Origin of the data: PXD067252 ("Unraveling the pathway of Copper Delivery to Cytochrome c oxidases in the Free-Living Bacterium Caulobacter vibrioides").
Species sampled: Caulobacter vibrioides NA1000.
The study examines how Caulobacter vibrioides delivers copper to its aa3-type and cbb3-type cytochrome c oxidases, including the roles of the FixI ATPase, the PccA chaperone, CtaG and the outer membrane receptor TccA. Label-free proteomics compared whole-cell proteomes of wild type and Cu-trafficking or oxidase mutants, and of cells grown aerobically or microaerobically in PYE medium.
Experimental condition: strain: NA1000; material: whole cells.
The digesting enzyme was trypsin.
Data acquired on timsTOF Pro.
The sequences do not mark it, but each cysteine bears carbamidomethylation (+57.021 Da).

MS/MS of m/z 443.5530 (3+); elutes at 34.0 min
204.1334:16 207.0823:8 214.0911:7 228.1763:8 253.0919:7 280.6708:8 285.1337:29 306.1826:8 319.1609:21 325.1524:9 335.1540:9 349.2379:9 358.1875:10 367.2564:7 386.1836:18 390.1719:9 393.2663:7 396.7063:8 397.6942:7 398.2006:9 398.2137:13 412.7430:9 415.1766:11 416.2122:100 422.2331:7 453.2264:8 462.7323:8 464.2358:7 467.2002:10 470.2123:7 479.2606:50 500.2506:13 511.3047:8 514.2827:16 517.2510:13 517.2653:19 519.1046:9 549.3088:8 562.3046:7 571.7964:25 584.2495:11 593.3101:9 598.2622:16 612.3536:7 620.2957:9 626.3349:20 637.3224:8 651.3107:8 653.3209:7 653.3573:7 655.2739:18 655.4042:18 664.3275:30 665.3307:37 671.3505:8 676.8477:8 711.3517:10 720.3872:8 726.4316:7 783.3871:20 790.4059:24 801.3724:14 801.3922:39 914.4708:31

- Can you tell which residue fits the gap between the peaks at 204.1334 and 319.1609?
  A residue mass of 115.0269, that of aspartate (D), matches the observed gap of 115.0275.

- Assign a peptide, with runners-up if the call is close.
  GEDLLHFTPDGK [99%]

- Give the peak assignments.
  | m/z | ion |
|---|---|
| 416.21 | y4 |
| 479.26 | int DLLH |
| 801.39 | y7 |
| 665.33 | b6 |
| 914.47 | y8 |
| 664.33 | y6 |
| 285.13 | int HF |
| 571.80 | y10^2 |
| 319.16 | y3 |
| 783.39 | y7-H2O |
| 517.27 | y5 |
| 386.18 | int HFT |
| 204.13 | y2 |
| 514.28 | y9^2 |
| 415.18 | b4 |
| 398.20 | y4-H2O |
| 511.30 | int LLHF |
| 397.69 | b7-H2O^2 |

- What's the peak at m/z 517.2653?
  The ion y5 gives the peak at m/z 517.2653; it corresponds to the last 5 residues (TPDGK), charge 1+.

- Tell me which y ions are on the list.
  y2, y3, y4, y5, y6, y7, y8, y9 and y10.